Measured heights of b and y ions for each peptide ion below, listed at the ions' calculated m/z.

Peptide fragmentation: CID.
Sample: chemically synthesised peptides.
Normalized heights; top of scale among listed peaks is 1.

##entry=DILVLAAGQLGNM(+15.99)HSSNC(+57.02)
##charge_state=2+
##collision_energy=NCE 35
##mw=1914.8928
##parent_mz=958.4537
ProductMz	Relative	label
342.202	0.056	b3
380.123	0.018	y3
441.271	0.086	b4
467.155	0.086	y4
518.203	0.003	y9^2
554.355	0.138	b5
582.232	0.024	y10^2
604.214	0.094	y5
610.743	0.006	y11^2
625.392	0.175	b6
646.261	0.008	y12^2
696.429	0.374	b7
725.380	0.028	b14^2
738.322	0.100	y14^2
751.250	0.093	y6
753.451	0.193	b8
768.896	0.014	b15^2
787.856	0.120	y15^2
812.412	0.045	b16^2
844.398	0.093	y16^2
865.293	0.300	y7
869.433	0.275	b17^2
881.509	0.308	b9
922.314	1.000	y8
994.593	0.632	b10
1035.398	0.337	y9
1051.615	0.176	b11
1163.457	0.105	y10
1165.658	0.061	b12
1220.478	0.540	y11
1291.515	0.319	y12
1312.693	0.187	b13
1362.552	0.205	y13
1449.752	0.109	b14
1475.637	0.143	y14
1536.784	0.028	b15
1574.705	0.021	y15
1623.816	0.115	b16
1737.859	0.006	b17

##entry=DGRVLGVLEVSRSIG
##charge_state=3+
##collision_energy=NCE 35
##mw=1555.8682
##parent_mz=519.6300
ProductMz	Relative	label
165.082	0.004	b3^2
173.056	0.031	b2
189.123	0.047	y2
260.148	0.026	y5^2
271.158	0.010	b5^2
276.155	0.043	y3
309.682	0.050	y6^2
329.157	0.043	b3
349.203	0.040	b7^2
374.203	0.130	y7^2
405.745	0.247	b8^2
428.225	0.079	b4
430.745	0.111	y8^2
432.257	0.179	y4
470.267	0.443	b9^2
480.280	0.036	y9^2
519.801	0.005	b10^2
541.309	0.036	b5
563.317	0.258	b11^2
565.332	0.025	y11^2
598.331	0.041	b6
614.867	0.028	y12^2
618.357	0.212	y6
641.367	0.290	b12^2
684.883	1.000	b13^2
697.399	0.149	b7
721.428	0.022	y14^2
741.425	0.159	b14^2
747.400	0.116	y7
810.483	0.103	b8
860.484	0.011	y8
939.526	0.092	b9
959.552	0.001	y9
1016.573	0.001	y10
1038.594	0.001	b10

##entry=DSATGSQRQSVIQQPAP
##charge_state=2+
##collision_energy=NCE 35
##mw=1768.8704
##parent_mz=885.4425
ProductMz	Relative	label
274.103	0.001	b3
284.160	0.084	y3
375.151	0.004	b4
402.186	0.001	b8^2
412.219	0.065	y4
432.173	0.002	b5
466.215	0.001	b9^2
519.205	0.004	b6
540.278	0.073	y5
559.265	0.005	b11^2
562.315	0.001	y10^2
615.807	0.011	b12^2
626.344	0.003	y11^2
647.263	0.008	b7
653.362	0.095	y6
669.860	0.007	y12^2
679.837	0.031	b13^2
698.371	0.022	y13^2
743.866	0.225	b14^2
748.894	0.029	y14^2
752.430	0.019	y7
784.413	0.032	y15^2
792.392	0.079	b15^2
803.364	0.035	b8
827.911	1.000	b16^2
827.929	1.000	y16^2
839.462	0.024	y8
931.423	0.047	b9
967.521	0.016	y9
1018.455	0.036	b10
1117.523	0.323	b11
1123.622	0.024	y10
1230.607	0.291	b12
1251.680	0.007	y11
1338.712	0.005	y12
1358.666	0.189	b13
1395.734	0.006	y13
1486.724	0.282	b14
1496.782	0.001	y14
1567.819	0.001	y15
1583.777	0.001	b15
1654.814	0.001	b16
1654.851	0.001	y16

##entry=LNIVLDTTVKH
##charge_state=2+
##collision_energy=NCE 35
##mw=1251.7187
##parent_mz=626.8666
ProductMz	Relative	label
228.134	0.484	b2
284.172	0.070	y2
293.171	0.001	y5^2
341.218	0.411	b3
383.240	0.027	y3
407.227	0.028	y7^2
440.287	0.234	b4
456.761	0.046	y8^2
484.288	0.060	y4
513.303	0.468	y9^2
549.332	0.012	b10^2
553.371	0.098	b5
570.325	0.253	y10^2
585.336	0.356	y5
668.398	0.115	b6
700.362	0.443	y6
769.445	0.037	b7
813.446	1.000	y7
870.493	0.044	b8
912.515	0.816	y8
969.562	0.107	b9
1025.599	0.219	y9
1097.656	0.040	b10
1139.642	0.009	y10

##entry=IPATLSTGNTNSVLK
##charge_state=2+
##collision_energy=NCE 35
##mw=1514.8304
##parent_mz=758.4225
ProductMz	Relative	label
260.197	0.039	y2
282.181	0.037	b3
359.265	0.030	y3
383.229	0.165	b4
388.219	0.001	y7^2
416.730	0.004	y8^2
446.297	0.047	y4
467.254	0.003	y9^2
496.313	0.139	b5
560.340	0.046	y5
567.312	0.014	y11^2
583.345	0.043	b6
617.836	0.015	y12^2
653.354	0.015	y13^2
661.388	0.069	y6
684.393	0.110	b7
701.880	0.842	y14^2
741.414	0.078	b8
775.431	0.103	y7
832.452	0.396	y8
855.457	0.026	b9
933.500	0.354	y9
956.505	0.028	b10
1020.532	1.000	y10
1070.548	0.024	b11
1133.616	0.268	y11
1157.580	0.016	b12
1234.664	0.209	y12
1256.648	0.073	b13
1305.701	0.152	y13
1369.732	0.050	b14
1402.754	0.024	y14

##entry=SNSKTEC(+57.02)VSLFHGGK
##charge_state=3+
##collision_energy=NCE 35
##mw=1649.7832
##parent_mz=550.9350
ProductMz	Relative	label
202.082	0.059	b2
204.134	0.011	y2
209.108	0.006	b4^2
261.156	0.119	y3
273.145	0.023	y5^2
289.114	0.024	b3
324.153	0.028	b6^2
329.687	0.045	y6^2
373.203	0.348	y7^2
398.215	0.164	y4
404.169	0.071	b7^2
417.209	0.031	b4
422.737	0.095	y8^2
453.703	0.058	b8^2
497.219	0.075	b9^2
502.753	0.090	y9^2
545.283	1.000	y5
553.761	0.005	b10^2
567.274	0.026	y10^2
617.798	0.282	y11^2
627.295	0.006	b11^2
647.299	0.071	b6
658.367	0.328	y6
681.845	0.163	y12^2
695.825	0.127	b12^2
724.335	0.045	b13^2
725.361	0.720	y13^2
745.399	0.886	y7
752.846	0.054	b14^2
782.383	0.069	y14^2
807.330	0.244	b7
844.468	0.091	y8
906.399	0.105	b8
993.431	0.037	b9
1004.498	0.023	y9
1106.515	0.015	b10
1133.541	0.005	y10
1234.589	0.004	y11
1253.583	0.011	b11

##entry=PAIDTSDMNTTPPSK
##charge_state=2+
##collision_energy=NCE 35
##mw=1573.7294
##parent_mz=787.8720
ProductMz	Relative	label
234.145	0.007	y2
282.181	0.067	b3
331.198	0.085	y3
372.698	0.001	y7^2
397.208	0.151	b4
428.250	1.000	y4
498.256	0.038	b5
529.298	0.084	y5
539.248	0.004	y10^2
585.288	0.040	b6
589.772	0.002	y11^2
630.346	0.048	y6
647.285	0.006	y12^2
700.315	0.137	b7
703.827	0.048	y13^2
739.346	0.010	y14^2
744.389	0.126	y7
831.355	0.061	b8
875.429	0.173	y8
945.398	0.051	b9
990.456	0.143	y9
1046.446	0.045	b10
1077.488	0.277	y10
1147.494	0.430	b11
1178.536	0.286	y11
1244.546	0.012	b12
1293.563	0.300	y12
1341.599	0.005	b13
1406.647	0.164	y13
1428.631	0.024	b14
1477.684	0.018	y14

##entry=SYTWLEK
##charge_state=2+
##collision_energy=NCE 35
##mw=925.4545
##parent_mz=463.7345
ProductMz	Relative	label
147.113	0.049	y1
251.103	0.252	b2
276.155	0.106	y2
288.163	0.036	y4^2
338.687	0.035	y5^2
352.150	0.072	b3
389.239	0.091	y3
420.219	0.132	y6^2
538.230	0.019	b4
575.319	0.133	y4
651.314	0.061	b5
676.366	1.000	y5
780.356	0.089	b6
839.430	0.008	y6

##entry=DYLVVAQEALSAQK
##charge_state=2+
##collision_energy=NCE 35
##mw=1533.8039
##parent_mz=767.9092
ProductMz	Relative	label
275.171	0.008	y2
279.098	0.010	b2
346.208	0.016	y3
392.182	0.022	b3
433.241	0.054	y4
473.254	0.009	y9^2
491.250	0.034	b4
546.325	0.064	y5
572.322	0.015	y11^2
590.318	0.023	b5
617.362	0.042	y6
628.864	0.112	y12^2
661.356	1.000	b6
710.396	0.077	y13^2
746.404	0.076	y7
789.414	0.061	b7
874.463	0.077	y8
918.457	0.034	b8
945.500	0.040	y9
989.494	0.056	b9
1044.568	0.062	y10
1102.578	0.089	b10
1143.637	0.012	y11
1189.610	0.019	b11
1256.721	0.037	y12
1260.647	0.008	b12
1388.706	0.024	b13
1419.784	0.002	y13

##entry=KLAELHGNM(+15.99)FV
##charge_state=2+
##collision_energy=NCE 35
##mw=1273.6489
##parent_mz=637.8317
ProductMz	Relative	label
242.186	0.029	b2
265.155	0.062	y2
278.179	0.005	b5^2
313.223	0.030	b3
375.219	0.005	b7^2
412.190	0.049	y3
417.202	0.002	y7^2
432.240	0.053	b8^2
442.266	0.070	b4
505.758	0.369	b9^2
517.242	0.004	y9^2
526.233	0.024	y4
555.350	0.186	b5
573.784	0.021	y10^2
579.292	1.000	b10^2
583.254	0.099	y5
692.409	0.456	b6
720.313	0.274	y6
749.430	0.050	b7
833.397	0.152	y7
863.473	0.079	b8
962.440	0.061	y8
1010.509	0.096	b9
1033.477	0.183	y9
1146.561	0.143	y10
1157.577	0.007	b10

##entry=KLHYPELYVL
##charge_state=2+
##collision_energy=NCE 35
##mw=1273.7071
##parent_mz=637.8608
ProductMz	Relative	label
231.170	0.022	y2
242.186	0.003	b2
320.184	0.001	b5^2
379.245	0.019	b3
384.706	0.001	b6^2
394.234	0.006	y3
441.248	0.008	b7^2
507.318	0.009	y4
517.271	0.001	y8^2
522.779	0.187	b8^2
542.309	0.064	b4
572.313	1.000	b9^2
636.360	0.001	y5
733.413	0.062	y6
768.404	0.011	b6
881.488	0.043	b7
896.476	0.032	y7
1033.535	0.010	y8
1044.551	0.095	b8
1143.620	0.019	b9
1146.619	0.003	y9